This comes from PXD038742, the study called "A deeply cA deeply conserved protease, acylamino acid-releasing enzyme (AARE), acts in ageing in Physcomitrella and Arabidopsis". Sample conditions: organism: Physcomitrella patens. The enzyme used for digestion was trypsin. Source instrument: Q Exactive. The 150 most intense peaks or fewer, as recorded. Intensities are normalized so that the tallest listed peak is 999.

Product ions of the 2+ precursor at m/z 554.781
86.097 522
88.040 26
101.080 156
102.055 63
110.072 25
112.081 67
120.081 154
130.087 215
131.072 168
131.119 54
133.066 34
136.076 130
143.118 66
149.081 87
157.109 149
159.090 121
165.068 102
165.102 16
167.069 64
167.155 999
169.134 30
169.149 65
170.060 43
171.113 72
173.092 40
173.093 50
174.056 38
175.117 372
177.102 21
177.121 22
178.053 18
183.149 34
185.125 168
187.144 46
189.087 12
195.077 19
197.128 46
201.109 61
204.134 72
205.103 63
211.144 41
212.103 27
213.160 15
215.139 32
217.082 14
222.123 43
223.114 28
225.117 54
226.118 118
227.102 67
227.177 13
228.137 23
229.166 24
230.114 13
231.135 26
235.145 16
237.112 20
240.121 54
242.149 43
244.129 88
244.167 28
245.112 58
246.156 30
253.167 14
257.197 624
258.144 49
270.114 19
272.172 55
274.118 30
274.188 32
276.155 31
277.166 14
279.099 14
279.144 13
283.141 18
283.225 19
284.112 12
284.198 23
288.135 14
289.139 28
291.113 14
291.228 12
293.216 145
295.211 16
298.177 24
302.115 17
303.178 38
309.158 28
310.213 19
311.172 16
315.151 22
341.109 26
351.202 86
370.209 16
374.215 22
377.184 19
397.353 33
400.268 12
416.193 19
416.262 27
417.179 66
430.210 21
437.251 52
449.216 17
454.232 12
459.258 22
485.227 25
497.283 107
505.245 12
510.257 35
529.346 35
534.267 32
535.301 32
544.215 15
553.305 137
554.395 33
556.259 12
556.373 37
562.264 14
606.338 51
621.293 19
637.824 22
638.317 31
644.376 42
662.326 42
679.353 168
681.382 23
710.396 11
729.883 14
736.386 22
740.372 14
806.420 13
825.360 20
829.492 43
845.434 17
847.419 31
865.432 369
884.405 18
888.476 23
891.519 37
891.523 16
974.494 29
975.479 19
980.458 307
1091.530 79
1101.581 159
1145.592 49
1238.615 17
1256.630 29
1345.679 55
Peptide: KDWQNYVR - confident, 99%
Modified residues: none; Formula: C50H73N15O14; Calculated monoisotopic mass: 1107.5461 Da; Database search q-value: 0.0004; Neutral mass: 1107.547 Da; Residues the ladder does not order: Q4-N5
Peak labels: 88.040 immonium D | 136.076 immonium Y | 157.109 y1-H2O | 159.090 immonium W | 175.117 y1 | 226.118 b2-H2O | 227.102 b2-NH3 | 244.129 b2 | 274.188 y2 | 377.184 internal-NYV | 430.210 b3 | 437.251 y3 | 534.267 y4-NH3 | 544.215 internal-DWQN | 662.326 y5-NH3 | 679.353 y5 | 865.432 y6 | 980.458 y7